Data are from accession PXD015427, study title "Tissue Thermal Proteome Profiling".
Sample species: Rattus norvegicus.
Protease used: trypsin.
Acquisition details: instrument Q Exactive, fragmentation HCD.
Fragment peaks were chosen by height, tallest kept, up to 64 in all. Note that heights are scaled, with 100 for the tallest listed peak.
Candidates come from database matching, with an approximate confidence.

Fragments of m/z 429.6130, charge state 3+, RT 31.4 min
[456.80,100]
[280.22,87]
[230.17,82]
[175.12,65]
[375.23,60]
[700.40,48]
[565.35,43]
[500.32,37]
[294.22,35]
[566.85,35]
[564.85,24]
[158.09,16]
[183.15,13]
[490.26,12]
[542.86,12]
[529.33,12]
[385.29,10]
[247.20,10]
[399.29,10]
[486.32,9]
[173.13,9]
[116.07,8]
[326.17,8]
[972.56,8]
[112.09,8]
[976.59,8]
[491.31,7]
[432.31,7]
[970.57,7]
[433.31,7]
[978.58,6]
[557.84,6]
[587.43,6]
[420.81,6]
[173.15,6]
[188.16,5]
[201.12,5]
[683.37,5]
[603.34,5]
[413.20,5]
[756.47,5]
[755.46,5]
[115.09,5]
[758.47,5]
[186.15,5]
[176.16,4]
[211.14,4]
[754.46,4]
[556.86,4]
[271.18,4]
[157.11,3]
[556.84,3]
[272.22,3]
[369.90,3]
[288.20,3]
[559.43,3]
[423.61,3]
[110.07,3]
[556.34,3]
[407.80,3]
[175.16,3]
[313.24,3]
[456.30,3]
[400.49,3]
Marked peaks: 175.12: y1; 288.20: y2; 375.23: y3; 490.26: y4; 603.34: y5; 700.40: y6; 587.43: b1; 294.22: b1^2+; 399.29: b3^2+; 456.80: b4^2+; 500.32: b5^2+; 556.86: b6^2+; 157.11: y1-H2O; 158.09: y1-NH3; 271.18: y2-NH3; 683.37: y6-NH3; 491.31: b5-H2O^2+; 559.43: a1; 423.61: parent-H2O^3+; 173.13: internal SL-CO; 183.15: internal PI-CO; 201.12: internal SL; 211.14: internal PI; 326.17: internal PID; 413.20: internal PIDS; 112.09: imm R-NH3; 230.17: cleaved tag
Best hit: [TMT6plex]-K[TMT6plex]PIDSLR
Est. probability: 0.99
Modifications: a TMT 6/10/11-plex tag on the N-terminus and a TMT 6/10/11-plex tag on K1; Molecular formula: C52[13C]8H105N13[15N]2O15; Calculated mass: 1285.8124 Da; Precursor error: +3.7 ppm; Bond coverage: 6 of 6; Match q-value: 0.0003; Observed mass: 1285.817 Da